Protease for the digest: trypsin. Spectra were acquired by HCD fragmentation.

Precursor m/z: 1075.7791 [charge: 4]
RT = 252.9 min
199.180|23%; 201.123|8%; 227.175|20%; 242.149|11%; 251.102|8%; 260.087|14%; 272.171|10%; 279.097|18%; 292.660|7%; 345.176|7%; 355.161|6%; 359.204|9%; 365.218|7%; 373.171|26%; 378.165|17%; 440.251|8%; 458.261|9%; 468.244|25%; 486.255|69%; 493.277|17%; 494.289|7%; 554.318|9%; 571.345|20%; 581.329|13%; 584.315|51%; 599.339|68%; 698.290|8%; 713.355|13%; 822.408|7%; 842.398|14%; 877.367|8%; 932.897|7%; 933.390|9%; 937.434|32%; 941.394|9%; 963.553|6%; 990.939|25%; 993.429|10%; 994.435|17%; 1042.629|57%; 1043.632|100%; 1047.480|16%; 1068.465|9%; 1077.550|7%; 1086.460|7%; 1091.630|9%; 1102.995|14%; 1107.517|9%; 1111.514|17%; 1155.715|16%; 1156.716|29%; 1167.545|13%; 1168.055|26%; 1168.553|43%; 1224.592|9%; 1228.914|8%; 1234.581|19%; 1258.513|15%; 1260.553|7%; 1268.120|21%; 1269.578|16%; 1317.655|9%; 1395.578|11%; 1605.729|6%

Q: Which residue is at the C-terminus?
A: It is arginine (R).

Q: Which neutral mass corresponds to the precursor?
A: Using (m/z − 1.00728) × 4, the mass is 4299.087 Da.

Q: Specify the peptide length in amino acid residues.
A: It has 40 residues.

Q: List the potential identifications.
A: LISGDIPGPLQGSGQDMVSILQLVQNLMHGDEDEEPQSPR
Probability: 99%

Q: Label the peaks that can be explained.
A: y_2 272.17; y_3 359.20; y_5 584.32; y_5(2+) 292.66; y_6 713.36; y_7 842.40; y_9 1086.46; y_11 1258.51; y_12 1395.58; y_12(2+) 698.29; y_15(2+) 877.37; y_16(2+) 941.39; y_17(2+) 990.94; y_18(2+) 1047.48; y_19(2+) 1111.51; y_20(2+) 1168.06; y_21(2+) 1224.59; y_22(2+) 1268.12; y_23(2+) 1317.66; y_34(3+) 1234.58; b_2 227.18; b_5 486.26; b_6 599.34; b_10 963.55; y_9-H2O 1068.47; y_16-NH3(2+) 932.90; y_19-NH3(2+) 1103.00; b_5-H2O 468.24; b_6-H2O 581.33; a_2 199.18; a_5 458.26; a_6 571.35; int. IS 201.12; int. LQ 242.15; int. SGD 260.09; int. EPQ 355.16; int. IPGP 365.22; int. ISGD 373.17; int. PGPLQ 493.28; y_20(2+) 13C 1168.55

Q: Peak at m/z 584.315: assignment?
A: The peak at m/z 584.315 is the ion y_5, which here means the last 5 residues (PQSPR), charge 1+.

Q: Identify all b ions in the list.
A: b2, b5, b6 and b10.

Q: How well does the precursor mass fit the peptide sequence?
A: m/z calculated: 1075.7770. Resulting error: +2.0 ppm.